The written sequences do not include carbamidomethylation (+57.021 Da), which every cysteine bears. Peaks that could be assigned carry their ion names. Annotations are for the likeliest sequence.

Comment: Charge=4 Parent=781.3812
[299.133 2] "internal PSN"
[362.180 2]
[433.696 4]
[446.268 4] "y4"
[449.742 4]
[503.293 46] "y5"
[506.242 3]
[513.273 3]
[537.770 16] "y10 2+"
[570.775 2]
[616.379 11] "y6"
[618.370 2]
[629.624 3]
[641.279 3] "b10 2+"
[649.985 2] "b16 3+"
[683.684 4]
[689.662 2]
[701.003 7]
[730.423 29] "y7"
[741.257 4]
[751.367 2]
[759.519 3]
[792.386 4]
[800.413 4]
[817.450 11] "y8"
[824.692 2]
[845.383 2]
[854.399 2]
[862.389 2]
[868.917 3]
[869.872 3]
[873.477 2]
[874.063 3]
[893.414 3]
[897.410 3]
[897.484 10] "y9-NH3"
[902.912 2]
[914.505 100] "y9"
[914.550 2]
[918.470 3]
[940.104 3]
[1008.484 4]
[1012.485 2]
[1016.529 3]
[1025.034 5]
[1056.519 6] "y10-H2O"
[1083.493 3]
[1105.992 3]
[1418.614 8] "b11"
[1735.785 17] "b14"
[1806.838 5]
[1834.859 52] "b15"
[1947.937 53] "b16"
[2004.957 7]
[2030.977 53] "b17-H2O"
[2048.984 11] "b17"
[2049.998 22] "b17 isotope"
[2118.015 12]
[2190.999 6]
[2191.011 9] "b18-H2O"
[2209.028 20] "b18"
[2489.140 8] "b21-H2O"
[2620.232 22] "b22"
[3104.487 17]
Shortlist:
- KHNHGFMWNEHLGFVLTCPSNLGTGLR 90%
Formula: C139H208N42O37S2
Monoisotopic mass: 3121.5127 Da
Matched intensity: 77%
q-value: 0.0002

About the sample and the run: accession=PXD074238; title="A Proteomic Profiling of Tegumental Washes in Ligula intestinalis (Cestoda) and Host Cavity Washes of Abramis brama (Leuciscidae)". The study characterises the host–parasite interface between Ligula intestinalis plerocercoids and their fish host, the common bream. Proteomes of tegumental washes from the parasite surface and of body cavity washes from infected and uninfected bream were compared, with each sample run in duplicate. Digestion was done with trypsin. The experiment used timsTOF Pro as its mass spectrometer.